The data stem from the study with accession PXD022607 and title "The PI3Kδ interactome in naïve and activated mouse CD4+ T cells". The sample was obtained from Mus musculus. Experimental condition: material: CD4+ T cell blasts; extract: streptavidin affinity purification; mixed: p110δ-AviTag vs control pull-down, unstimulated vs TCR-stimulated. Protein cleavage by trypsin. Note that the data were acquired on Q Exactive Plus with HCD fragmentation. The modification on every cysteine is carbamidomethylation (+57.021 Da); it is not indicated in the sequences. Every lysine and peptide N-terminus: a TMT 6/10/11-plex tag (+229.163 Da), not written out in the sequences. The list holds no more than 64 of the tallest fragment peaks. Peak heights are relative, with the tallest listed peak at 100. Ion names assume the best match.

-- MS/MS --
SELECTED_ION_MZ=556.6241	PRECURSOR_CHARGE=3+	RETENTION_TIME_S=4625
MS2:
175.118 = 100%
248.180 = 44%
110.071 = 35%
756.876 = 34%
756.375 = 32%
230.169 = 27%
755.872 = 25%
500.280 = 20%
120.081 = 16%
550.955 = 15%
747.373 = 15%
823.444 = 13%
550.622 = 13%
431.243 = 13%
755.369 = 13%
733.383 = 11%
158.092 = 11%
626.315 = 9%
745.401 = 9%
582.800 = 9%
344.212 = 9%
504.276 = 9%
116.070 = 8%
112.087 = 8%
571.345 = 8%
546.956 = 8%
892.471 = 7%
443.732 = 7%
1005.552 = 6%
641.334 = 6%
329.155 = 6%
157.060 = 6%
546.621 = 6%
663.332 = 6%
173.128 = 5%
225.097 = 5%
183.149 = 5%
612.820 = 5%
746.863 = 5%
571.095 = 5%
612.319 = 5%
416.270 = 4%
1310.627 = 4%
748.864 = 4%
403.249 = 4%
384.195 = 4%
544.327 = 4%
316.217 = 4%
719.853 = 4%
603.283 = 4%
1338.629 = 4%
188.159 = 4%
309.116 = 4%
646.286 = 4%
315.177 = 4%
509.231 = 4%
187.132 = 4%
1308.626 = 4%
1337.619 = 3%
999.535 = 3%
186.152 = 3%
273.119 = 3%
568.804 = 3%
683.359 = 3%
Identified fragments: none
Hits: not identified
Measured neutral mass: 1666.850 Da